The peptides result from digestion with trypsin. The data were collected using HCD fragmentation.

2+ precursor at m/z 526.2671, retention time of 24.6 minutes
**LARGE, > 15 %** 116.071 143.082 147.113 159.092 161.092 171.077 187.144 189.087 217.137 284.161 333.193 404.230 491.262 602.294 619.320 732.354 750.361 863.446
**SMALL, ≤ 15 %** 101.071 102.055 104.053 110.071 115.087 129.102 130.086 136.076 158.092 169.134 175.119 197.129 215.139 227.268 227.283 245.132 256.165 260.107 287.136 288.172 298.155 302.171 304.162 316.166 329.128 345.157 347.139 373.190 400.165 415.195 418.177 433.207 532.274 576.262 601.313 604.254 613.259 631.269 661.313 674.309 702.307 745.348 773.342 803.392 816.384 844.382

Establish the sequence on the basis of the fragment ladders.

With m/z 526.2671 and charge 2+, the precursor has a neutral mass of 1050.520 Da.

y series read C-terminus first; origin at water plus a proton (19.018):
y1 147.113: +128.095 = K
y2 333.193: +186.080 = W
y3 404.230: +71.037 = A
y4 491.262: +87.032 = S
y5 619.320: +128.058 = Q
y6 750.361: +131.041 = M
y7 863.446: +113.085 = L/I
Delta mass, final y ion to intact peptide (MH+): 188.08 = a gap that could be G + M, or S + T

With a proton (1.007) as the starting point, the b ladder from the N-terminus reads:
b2 189.087: +188.080 = a gap that could be G + M, or S + T
b3 302.171: +113.084 = L/I

So far the sequence reads <gap 188.080>LMQSAWK, with masses in place of the unread parts. Any L could be I.

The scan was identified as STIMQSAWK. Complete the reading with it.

Gap 188.080 -> ST (188.080)
Its calculated mass is 1050.517 Da, and the precursor gives 1050.520.

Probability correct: 0.99
Peak labels: y1 at 147.11; y2 at 333.19; y3 at 404.23; y4 at 491.26; y5 at 619.32; y6 at 750.36; y7 at 863.45; b2 at 189.09; b3 at 302.17; y1-H2O at 129.10; y1-NH3 at 130.09; y2-NH3 at 316.17; y5-H2O at 601.31; y5-NH3 at 602.29; y6-H2O at 732.35; b2-H2O at 171.08; b3-H2O at 284.16; b7-NH3 at 702.31; a2 at 161.09; internal TI-CO at 187.14; internal TI-H2O at 197.13; internal TI at 215.14; internal IM-CO at 217.14; internal IM at 245.13; internal MQ at 260.11; internal QSA at 287.14; internal MQS-H2O at 329.13; internal SAW at 345.16; internal MQS at 347.14; internal IMQ at 373.19; internal MQSA at 418.18; immonium Q at 101.07; immonium M at 104.05; immonium W at 159.09